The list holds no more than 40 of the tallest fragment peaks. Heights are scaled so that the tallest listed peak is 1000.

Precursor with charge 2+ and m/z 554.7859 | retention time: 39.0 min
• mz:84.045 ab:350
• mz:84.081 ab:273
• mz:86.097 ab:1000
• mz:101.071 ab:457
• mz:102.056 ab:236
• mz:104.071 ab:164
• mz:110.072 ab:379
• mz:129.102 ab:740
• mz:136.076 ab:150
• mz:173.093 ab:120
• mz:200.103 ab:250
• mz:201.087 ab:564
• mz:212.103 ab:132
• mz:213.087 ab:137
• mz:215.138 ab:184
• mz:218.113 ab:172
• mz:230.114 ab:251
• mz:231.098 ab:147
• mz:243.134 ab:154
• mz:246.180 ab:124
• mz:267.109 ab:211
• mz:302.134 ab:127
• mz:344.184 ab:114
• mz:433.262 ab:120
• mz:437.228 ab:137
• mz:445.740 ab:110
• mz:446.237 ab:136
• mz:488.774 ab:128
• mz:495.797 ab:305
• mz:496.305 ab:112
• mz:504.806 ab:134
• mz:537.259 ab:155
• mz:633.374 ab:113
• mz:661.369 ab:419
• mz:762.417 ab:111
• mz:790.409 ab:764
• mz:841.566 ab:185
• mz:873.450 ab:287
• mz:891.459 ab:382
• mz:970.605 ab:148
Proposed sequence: LERYVETQA
How sure: 98%
Calculated monoisotopic mass: 1107.5560 Da; Mass error: +1.1 ppm; Explained intensity: 65%; From protein: Eukaryotic translation initiation factor 3 subunit K (EIF3K, Q9UBQ5); Species: Homo sapiens; Observed mass: 1107.557 Da; Residues the ladder does not order: L1-E2, R3-V5, Q8-A9
Identified fragments:
m/z 218.11: y2
m/z 243.13: b2
m/z 661.37: b5
m/z 790.41: b6
m/z 891.46: b7
m/z 446.24: b7(2+)
m/z 200.10: y2-H2O
m/z 201.09: y2-NH3
m/z 302.13: y3-NH3
m/z 873.45: b7-H2O
m/z 437.23: b7-H2O(2+)
m/z 215.14: a2
m/z 633.37: a5
m/z 762.42: a6
m/z 212.10: int(TQ-H2O)
m/z 213.09: int(ET-H2O)
m/z 230.11: int(TQ)
m/z 231.10: int(ET)
m/z 84.05: E-H2O immonium
m/z 86.10: L/I immonium
m/z 101.07: Q immonium
m/z 102.06: E immonium
m/z 136.08: Y immonium

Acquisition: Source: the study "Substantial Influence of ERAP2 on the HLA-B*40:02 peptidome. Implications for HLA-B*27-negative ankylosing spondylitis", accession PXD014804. The sample was taken from Homo sapiens. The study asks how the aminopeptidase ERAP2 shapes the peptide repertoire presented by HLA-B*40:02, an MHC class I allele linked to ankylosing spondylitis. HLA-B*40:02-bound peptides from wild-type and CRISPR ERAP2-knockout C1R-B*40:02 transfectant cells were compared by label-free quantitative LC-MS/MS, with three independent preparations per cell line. Conditions of this sample: strain: HMy2.C1R transfected with HLA-B*40:02; material: B lymphoblastoid cells; extract: HLA class I-bound peptides (W6/32 immunoaffinity, acid elution). The peptides went into the measurement without being digested by a protease. The peptide ions were fragmented by HCD; the mass spectrometer was Q Exactive.